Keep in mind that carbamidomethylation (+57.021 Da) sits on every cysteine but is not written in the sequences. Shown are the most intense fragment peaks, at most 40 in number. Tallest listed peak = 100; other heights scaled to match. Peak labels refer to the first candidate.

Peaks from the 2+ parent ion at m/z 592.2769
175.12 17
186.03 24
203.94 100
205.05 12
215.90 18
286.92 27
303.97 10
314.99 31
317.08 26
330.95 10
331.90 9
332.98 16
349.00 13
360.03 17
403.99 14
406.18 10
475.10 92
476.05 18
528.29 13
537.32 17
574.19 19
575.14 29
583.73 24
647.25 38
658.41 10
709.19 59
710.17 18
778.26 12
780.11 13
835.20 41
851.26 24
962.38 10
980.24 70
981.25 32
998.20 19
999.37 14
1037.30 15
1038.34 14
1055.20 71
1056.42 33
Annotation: 186.03 -> b(2) | 203.94 -> y(2) | 314.99 -> y(3)-18 or y(7)-18^2+ | 330.95 -> b(3)-18 | 332.98 -> y(3) | 349.00 -> b(3) | 403.99 -> y(4) | 406.18 -> b(4) | 475.10 -> y(5) | 476.05 -> y(5) M+1 | 528.29 -> y(11)^2+ | 647.25 -> y(7) | 709.19 -> b(7) | 710.17 -> b(7) M+1 | 778.26 -> y(8) | 780.11 -> b(8) | 835.20 -> y(9) | 851.26 -> b(9) | 980.24 -> b(10) | 981.25 -> b(10) M+1 | 998.20 -> y(10) | 999.37 -> y(10) M+1 | 1037.30 -> b(11) | 1055.20 -> y(11)
Proposed sequence: KGYGMGDAAEGK, very high
Modified residues: none
Monoisotopic mass: 1182.5339 Da
Intensity explained: 72%
Cleavages seen: 10 of 11
From protein: Pyruvate dehydrogenase E1 component (aceE, P0AFG9)
Specificity: one end was not made by the enzyme
Stretches of unproven order: G6-D7

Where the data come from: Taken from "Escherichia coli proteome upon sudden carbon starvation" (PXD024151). The sample is from Escherichia coli. Protease for the digest: trypsin. The fragmentation method was CID, and the measurements were made on LTQ Orbitrap Elite. Fragment tolerance: 0.5 m/z.